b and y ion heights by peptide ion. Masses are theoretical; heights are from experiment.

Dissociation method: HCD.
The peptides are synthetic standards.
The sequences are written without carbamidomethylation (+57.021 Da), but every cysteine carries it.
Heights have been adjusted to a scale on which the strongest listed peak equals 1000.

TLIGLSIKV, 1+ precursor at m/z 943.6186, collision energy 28
215.139(374) (b2)
246.181(495) (y2)
328.223(195) (b3)
359.265(224) (y3)
385.245(704) (b4)
446.297(1000) (y4)
498.329(502) (b5)
559.381(153) (y5)
585.361(729) (b6)
616.403(774) (y6)
698.445(378) (b7)
729.487(650) (y7)
826.540(223) (b8)

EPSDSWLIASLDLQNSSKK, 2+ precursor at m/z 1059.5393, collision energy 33
147.113(29) (y1)
227.103(22) (b2)
275.208(33) (y2)
362.240(48) (y3)
429.162(12) (b4)
449.272(101) (y4)
563.315(189) (y5)
595.822(11) (y11^2)
652.364(28) (y12^2)
691.373(118) (y6)
702.273(120) (b6)
801.946(14) (y14^2)
804.457(295) (y7)
815.357(185) (b7)
845.462(45) (y15^2)
902.976(8) (y16^2)
919.484(253) (y8)
928.441(90) (b8)
995.018(32) (y18^2)
999.478(32) (b9)
1032.568(160) (y9)
1119.600(516) (y10)
1190.638(1000) (y11)
1199.594(41) (b11)
1303.722(601) (y12)
1416.806(296) (y13)
1602.885(45) (y14)

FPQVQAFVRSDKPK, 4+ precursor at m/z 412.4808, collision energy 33
147.113(753) (y1)
244.166(1000) (y2)
245.128(214) (b2)
326.191(90) (y8^3)
365.714(99) (y6^2)
372.261(232) (y3)
373.187(517) (b3)
415.248(361) (y7^2)
472.255(467) (b4)
488.782(677) (y8^2)
500.616(44) (y13^3)
524.301(900) (y9^2)
580.814(169) (b10^2)
588.330(108) (y10^2)
600.314(85) (b5)
829.489(48) (y7)
917.488(46) (b8)

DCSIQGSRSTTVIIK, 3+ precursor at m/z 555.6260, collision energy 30
147.113(178) (y1)
260.197(131) (y2)
276.065(211) (b2)
363.097(62) (b3)
373.281(19) (y3)
502.809(15) (y9^2)
531.319(288) (y10^2)
595.349(459) (y11^2)
651.891(260) (y12^2)
695.407(1000) (y13^2)

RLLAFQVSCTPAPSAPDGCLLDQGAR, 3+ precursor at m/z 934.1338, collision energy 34
175.119(281) (y1)
303.178(102) (y3)
365.224(170) (b6^2)
383.277(82) (b3)
414.758(104) (b7^2)
431.236(575) (y4)
454.314(158) (b4)
458.274(118) (b8^2)
546.263(179) (y5)
601.285(611) (y11^2)
601.382(106) (b5)
636.804(134) (y12^2)
659.347(183) (y6)
728.846(191) (y14^2)
828.509(231) (b7)
915.541(162) (b8)
934.970(352) (b18^2)
989.483(601) (y9)
1075.572(148) (b9)
1104.510(274) (y10)
1176.619(352) (b10)
1201.563(1000) (y11)
1344.709(423) (b12)
1359.632(121) (y13)
1456.685(415) (y14)
1624.775(115) (y16)

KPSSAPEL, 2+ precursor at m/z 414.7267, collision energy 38
132.102(541) (y1)
226.155(177) (b2)
261.145(12) (y2)
313.187(38) (b3)
349.179(16) (b7^2)
358.197(53) (y3)
400.219(41) (b4)
471.256(1000) (b5)
568.309(35) (b6)
697.352(97) (b7)

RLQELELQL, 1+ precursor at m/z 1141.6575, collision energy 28
270.192(75) (b2)
527.294(535) (b4)
640.378(101) (b5)
769.420(1000) (b6)
882.504(206) (b7)
1010.563(420) (b8)

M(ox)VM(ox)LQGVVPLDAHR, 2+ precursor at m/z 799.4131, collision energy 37
175.119(750) (y1)
247.111(341) (b2)
383.215(759) (y3)
394.146(536) (b3)
498.242(87) (y4)
708.379(1000) (y6)
807.447(442) (y7)
906.516(135) (y8)
963.537(849) (y9)
1091.596(381) (y10)
1204.680(305) (y11)